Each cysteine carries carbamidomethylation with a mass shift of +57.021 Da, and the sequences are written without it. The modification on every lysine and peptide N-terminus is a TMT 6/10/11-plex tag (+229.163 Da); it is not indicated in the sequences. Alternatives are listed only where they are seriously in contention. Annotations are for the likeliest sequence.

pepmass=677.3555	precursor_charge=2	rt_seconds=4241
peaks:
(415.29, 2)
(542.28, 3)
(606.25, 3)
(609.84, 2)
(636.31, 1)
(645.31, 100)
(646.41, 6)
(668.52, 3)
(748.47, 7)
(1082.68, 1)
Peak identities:
748.47 y(6)
606.25 b(3)
668.52 precursor-H2O^2
1082.68 b(7)
Proposed sequence: M(ox)NDLYTVPR
Confidence in the match: 75%
Next best: another sequence or form, probability 25%
Precursor neutral mass: 1352.696 Da

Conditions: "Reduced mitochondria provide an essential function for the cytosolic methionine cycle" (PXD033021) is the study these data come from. Sampled organism(s): Paratrimastix pyriformis. Conditions of this sample: material: cells; tmt channels: differential centrifugation subcellular fractions (LOPIT). Proteins were cut into peptides with trypsin. Fragment spectra were generated by CID and measured on Orbitrap Fusion. Fragments were measured at unit resolution, so match them within 0.5 m/z.